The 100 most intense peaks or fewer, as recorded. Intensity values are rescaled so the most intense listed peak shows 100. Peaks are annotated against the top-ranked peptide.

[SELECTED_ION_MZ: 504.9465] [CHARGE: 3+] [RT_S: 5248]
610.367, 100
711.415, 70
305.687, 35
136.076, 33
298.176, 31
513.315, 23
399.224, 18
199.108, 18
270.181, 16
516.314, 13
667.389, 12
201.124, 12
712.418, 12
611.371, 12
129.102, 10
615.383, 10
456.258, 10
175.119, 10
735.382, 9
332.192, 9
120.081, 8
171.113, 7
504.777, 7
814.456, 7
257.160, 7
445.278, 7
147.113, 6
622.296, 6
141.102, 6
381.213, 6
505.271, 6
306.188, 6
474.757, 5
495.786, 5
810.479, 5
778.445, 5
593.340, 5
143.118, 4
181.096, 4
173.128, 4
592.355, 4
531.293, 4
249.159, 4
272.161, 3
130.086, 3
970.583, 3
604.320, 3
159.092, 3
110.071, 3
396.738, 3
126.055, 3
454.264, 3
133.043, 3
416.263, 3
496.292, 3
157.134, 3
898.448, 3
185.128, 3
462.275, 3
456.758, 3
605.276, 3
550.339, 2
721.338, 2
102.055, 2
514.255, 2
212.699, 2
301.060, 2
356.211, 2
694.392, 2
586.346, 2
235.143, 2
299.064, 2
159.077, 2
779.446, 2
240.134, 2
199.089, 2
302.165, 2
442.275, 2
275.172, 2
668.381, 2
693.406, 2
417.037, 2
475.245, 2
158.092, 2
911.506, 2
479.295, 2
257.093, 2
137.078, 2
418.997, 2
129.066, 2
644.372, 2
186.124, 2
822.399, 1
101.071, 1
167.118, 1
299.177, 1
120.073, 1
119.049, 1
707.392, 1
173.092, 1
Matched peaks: 147.113 y1, 275.172 y2, 332.192 y3, 445.278 y4, 516.314 y5, 615.383 y6, 778.445 y7, 462.275 b3, 622.296 b4, 735.382 b5, 898.448 b6, 129.102 y1-H2O, 130.086 y1-NH3, 257.160 y2-H2O, 381.213 y7-NH3++, 141.102 b2-H2O++, 605.276 b4-NH3, 707.392 a5, 101.071 imm Q, 133.043 imm C(cam), 136.076 imm Y, 137.078 imm Y iso1, 779.446 y7 iso1
Top candidate: K[+57.0215]LYC[+57.0215]IYVAIGQK [0.65] / [+57.0215]-KLYC[+57.0215]IYVAIGQK [0.20]
Protein match: ATP synthase F(1) complex subunit alpha, mitochondrial (Atp5f1a, Q03265)
Species: Mus musculus

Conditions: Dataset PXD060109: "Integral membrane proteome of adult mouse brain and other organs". The sample comes from Mus musculus. Digestion protease: trypsin.